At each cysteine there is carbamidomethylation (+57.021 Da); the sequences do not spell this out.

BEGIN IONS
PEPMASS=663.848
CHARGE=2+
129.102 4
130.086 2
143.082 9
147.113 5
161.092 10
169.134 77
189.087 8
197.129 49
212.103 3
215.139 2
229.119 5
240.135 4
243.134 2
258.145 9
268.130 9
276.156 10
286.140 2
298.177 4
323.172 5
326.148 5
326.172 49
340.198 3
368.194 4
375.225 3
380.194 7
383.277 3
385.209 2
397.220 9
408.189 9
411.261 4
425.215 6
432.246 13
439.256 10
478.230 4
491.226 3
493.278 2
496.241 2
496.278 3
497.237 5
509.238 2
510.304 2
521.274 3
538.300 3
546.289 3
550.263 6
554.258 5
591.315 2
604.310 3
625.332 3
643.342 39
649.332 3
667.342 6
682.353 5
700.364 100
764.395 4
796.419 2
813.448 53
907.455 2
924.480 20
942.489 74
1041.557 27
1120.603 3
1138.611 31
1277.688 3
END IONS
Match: STPVELGPNGVEK [0.99]
Elemental formula: C57H95N15O21
Matched intensity: 85%
Backbone bonds with an ion: 11 of 12
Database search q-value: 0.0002
Measured neutral mass: 1325.681 Da
Marked peaks:
129.10	y(1)-H2O
130.09	y(1)-NH3
147.11	y(1)
161.09	a(2)
169.13	internal PV-CO
189.09	b(2)
197.13	internal PV
212.10	internal PN
215.14	internal EL-CO
229.12	internal VE
243.13	internal EL
258.15	a(3)
268.13	b(3)-H2O
276.16	y(2)
286.14	b(3)
298.18	internal TPV
326.15	internal GPNG
326.17	internal PVE
368.19	internal PNGV
375.23	y(3)
385.21	b(4)
432.25	y(4)
439.26	internal PVEL
496.24	b(5)-H2O
496.28	internal PVELG
497.24	internal PNGVE
546.29	y(5)
625.33	y(6)-H2O
643.34	y(6)
682.35	y(7)-H2O
700.36	y(7)
796.42	y(8)-NH3
813.45	y(8)
924.48	y(9)-H2O
942.49	y(9)
1041.56	y(10)
1120.60	y(11)-H2O
1138.61	y(11)

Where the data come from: The origin of the sample is Caenorhabditis elegans. The sample: strain: syp-4::ha(ie29); gfp::cosa-1(meIs8); genotype: HA-tagged SYP-4, GFP-tagged COSA-1; material: meiotic nuclei from germline; time: young adult (48 hours after L1); medium: peptone-enriched nematode growth medium with E. coli OP50; treatment: bait: anti-HA antibody (SYP-4::HA); extract: anti-HA immunoprecipitation, in-gel digestion. Proteolysis was carried out with chymotrypsin.